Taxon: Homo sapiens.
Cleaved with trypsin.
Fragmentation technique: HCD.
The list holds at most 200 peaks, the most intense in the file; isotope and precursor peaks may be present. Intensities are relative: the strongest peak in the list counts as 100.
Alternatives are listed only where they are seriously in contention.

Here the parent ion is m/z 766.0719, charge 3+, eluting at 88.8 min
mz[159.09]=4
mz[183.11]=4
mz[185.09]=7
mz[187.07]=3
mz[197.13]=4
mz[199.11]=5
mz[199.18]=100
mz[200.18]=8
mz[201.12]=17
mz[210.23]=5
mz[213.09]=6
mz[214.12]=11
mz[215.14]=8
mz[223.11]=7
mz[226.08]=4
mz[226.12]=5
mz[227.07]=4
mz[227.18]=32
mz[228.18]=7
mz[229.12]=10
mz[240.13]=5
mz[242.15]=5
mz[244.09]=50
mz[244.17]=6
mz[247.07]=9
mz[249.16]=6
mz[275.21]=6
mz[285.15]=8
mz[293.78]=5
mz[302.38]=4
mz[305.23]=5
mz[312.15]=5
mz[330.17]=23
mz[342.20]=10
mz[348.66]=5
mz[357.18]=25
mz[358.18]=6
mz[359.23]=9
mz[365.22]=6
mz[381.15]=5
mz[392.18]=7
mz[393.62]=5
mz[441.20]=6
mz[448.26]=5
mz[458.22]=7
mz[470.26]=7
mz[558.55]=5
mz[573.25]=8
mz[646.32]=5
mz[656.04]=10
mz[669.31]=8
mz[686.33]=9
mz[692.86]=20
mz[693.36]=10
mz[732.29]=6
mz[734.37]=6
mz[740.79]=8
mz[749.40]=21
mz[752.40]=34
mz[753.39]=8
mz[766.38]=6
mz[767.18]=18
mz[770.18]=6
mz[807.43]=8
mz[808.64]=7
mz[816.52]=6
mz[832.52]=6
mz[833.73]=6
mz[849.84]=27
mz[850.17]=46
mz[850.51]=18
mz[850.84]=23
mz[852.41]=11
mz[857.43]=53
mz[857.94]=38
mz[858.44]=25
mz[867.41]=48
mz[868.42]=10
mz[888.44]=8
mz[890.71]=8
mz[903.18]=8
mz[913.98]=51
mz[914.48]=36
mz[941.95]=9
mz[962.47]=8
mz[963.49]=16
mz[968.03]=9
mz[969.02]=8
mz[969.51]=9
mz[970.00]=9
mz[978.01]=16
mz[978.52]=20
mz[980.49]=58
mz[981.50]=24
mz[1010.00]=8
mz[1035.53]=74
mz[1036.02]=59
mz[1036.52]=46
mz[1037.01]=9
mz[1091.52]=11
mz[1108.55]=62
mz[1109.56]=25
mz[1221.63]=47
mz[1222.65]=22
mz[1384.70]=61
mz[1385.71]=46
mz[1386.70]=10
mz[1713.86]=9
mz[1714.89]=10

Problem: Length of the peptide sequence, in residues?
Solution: It has 19 residues.

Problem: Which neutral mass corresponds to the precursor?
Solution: 2295.194 Da, which is the difference m/z − 1.00728 multiplied by 3.

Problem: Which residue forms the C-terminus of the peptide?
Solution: Lysine (K)

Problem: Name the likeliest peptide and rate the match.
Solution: LLDQLTDIYLQLDC(cam)ARFAK
Probability: 0.99
Other possibilities: none

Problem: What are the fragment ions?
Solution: 199.18: a_2 | 1035.53: y_17^2 | 1108.55: y_9 | 1384.70: y_11 | 1036.02: y_17^2 isotope | 980.49: y_8 | 857.43: y_14^2 | 913.98: y_15^2 | 244.09: int. DQ | 867.41: y_7 | 1221.63: y_10 | 1036.52: y_17^2 2nd isotope | 914.48: y_15^2 isotope | 752.40: y_6 | 227.18: b_2 | 1109.56: y_9 isotope | 357.18: int. LDQ | 981.50: y_8 isotope | 330.17: int. LTD | 749.40: y_12^2 | 692.86: y_11^2 | 201.12: y_2-NH3 | 978.01: y_16^2 | 1091.52: y_9-NH3 | 342.20: b_3 | 229.12: int. LD | 868.42: y_7 isotope | 693.36: y_11^2 isotope | 969.51: y_16-NH3^2 | 1713.86: y_14 | 962.47: y_8-H2O | 215.14: int. LT | 200.18: a_2 isotope | 392.18: int. DIY | 470.26: b_4 | 228.18: b_2 isotope | 365.22: y_3 | 312.15: int. LTD-H2O | 242.15: int. QL | 197.13: int. LT-H2O | 183.11: y_3^2

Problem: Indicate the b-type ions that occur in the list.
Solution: b2, b3 and b4.

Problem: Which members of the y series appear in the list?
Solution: y3, y6, y7, y8, y9, y10, y11, y12, y14, y15, y16 and y17.

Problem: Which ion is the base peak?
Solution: m/z 199.18 is a_2: the first 2 residues (LL), charge 1+, minus CO.